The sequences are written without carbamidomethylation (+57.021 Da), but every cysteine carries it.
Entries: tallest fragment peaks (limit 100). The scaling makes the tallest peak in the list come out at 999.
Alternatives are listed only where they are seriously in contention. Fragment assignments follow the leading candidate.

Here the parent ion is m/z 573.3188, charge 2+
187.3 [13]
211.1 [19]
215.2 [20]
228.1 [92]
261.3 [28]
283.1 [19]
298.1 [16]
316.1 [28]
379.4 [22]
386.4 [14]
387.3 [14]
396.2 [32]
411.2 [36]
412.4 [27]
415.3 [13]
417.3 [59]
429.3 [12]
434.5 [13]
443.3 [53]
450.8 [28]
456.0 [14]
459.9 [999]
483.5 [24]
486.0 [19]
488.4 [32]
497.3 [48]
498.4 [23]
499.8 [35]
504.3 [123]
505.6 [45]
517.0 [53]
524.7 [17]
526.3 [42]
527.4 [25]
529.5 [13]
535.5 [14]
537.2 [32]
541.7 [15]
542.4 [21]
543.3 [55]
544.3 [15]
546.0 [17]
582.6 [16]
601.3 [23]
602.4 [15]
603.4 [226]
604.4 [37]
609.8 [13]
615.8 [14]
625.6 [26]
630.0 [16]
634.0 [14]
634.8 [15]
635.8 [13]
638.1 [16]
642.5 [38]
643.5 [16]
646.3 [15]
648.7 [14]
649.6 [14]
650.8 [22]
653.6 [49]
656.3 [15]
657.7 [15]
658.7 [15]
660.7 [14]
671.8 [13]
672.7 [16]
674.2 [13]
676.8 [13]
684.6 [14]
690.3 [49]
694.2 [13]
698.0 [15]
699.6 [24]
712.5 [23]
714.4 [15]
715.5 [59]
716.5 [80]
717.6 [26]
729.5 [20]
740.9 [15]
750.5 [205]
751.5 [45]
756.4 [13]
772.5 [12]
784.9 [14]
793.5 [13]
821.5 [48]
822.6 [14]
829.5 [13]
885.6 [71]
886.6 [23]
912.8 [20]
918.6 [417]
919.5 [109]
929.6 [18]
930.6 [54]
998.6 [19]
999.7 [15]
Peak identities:
261.3 y2 +LE
417.3 y3 +R
504.3 y4 +S
603.4 y5 +V
750.5 y6 +F
821.5 y7 +A
411.2 y7^2
918.6 y8 +P
459.9 y8^2
517.0 y9^2 +N
228.1 b2 +IN
396.2 b4 +PA
543.3 b5 +F
642.5 b6 +V
729.5 b7 +S
885.6 b8 +R
526.3 b5-NH3
544.3 b5 isotope
604.4 y5 isotope
643.5 b6 isotope
751.5 y6 isotope
822.6 y7 isotope
886.6 b8 isotope
919.5 y8 isotope
Possible sequences: {"INPAFVSRLE": "99%"}
Share of listed intensity explained: 63% | Bond coverage: 8 of 9 | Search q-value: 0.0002 | Protein's organism: Schizosaccharomyces pombe | Measured neutral mass: 1144.623 Da | Stretches of unproven order: L9-E10

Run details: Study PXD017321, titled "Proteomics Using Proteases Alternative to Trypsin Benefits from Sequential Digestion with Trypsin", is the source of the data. Taxon: Schizosaccharomyces pombe OY26. The study compares proteases alternative to trypsin (elastase, AspN, GluC, chymotrypsin, proteinase K), alone or in sequential digestion with trypsin, for protein identification and sequence coverage in fission yeast whole cell lysates. The runs deposited here are replicate digests of one lysate with AspN or GluC. Sample conditions: strain: oy26; material: whole cell lysate; extract: in-gel digest with GluC. Peptides were generated by digestion with Glu-C. Mass spectrometer: LTQ Orbitrap Elite. Fragmentation method: CID. MS2 resolution: low (0.5 m/z tolerance).